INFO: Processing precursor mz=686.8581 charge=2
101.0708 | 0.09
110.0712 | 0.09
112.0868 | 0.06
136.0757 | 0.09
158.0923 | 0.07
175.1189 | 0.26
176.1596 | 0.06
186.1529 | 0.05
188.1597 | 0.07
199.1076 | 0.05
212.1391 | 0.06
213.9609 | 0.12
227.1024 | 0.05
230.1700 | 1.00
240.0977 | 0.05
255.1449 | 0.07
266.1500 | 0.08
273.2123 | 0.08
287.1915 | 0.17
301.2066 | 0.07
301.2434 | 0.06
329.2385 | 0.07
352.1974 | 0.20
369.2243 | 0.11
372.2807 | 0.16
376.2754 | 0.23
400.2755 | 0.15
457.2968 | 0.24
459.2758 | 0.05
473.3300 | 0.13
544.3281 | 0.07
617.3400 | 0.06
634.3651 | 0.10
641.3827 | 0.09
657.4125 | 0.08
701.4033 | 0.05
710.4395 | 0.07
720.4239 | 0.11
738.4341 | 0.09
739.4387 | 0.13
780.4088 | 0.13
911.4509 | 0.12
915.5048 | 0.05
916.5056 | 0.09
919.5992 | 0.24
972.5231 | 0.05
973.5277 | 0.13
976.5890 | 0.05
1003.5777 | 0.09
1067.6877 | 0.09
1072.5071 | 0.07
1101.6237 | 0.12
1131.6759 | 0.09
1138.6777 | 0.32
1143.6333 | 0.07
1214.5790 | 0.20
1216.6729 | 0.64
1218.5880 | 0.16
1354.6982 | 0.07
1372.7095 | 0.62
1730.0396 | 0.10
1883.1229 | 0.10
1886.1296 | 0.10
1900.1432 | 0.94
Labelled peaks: 175.1189 is y1 +R; 1072.5071 is y10; 301.2066 is b1 +(tmt)-A; 459.2758 is b3 +SA; 780.4088 is b6 +YTG; 911.4509 is b7 +M; 158.0923 is y1-NH3; 273.2123 is a1; 1372.7095 is precursor; 112.0868 is imm R-NH3; 136.0757 is imm Y; 230.1700 is cleaved tag
Leading candidate: (tmt)-ASAYTGMLSSR, 0.90
Modifications: a TMT 6/10/11-plex tag on the N-terminus; Chemical formula: C55[13C]4H98N15[15N]O19S; Calculated mass: 1371.7019 Da; Precursor error: -0.2 ppm; Source protein: InaD-like protein (PATJ, Q8NI35); Residues: 1028-1038; Taxon: Homo sapiens; Neutral mass: 1371.702 Da

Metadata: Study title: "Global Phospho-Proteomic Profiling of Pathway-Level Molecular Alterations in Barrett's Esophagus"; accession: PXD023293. Sample origin: Homo sapiens. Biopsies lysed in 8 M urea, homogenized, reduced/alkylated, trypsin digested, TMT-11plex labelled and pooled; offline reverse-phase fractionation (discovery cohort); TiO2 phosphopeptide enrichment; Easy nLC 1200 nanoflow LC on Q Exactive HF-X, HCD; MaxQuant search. The sample: material: esophageal biopsy; multiplexed: Barrett's esophagus, paired adjacent normal and non-Barrett's control biopsies. Protease used: trypsin. Mass spectrometer used: Q Exactive HF-X. Peaks come from MaxQuant's processed lists, in which most multiply charged fragments are given as 1+.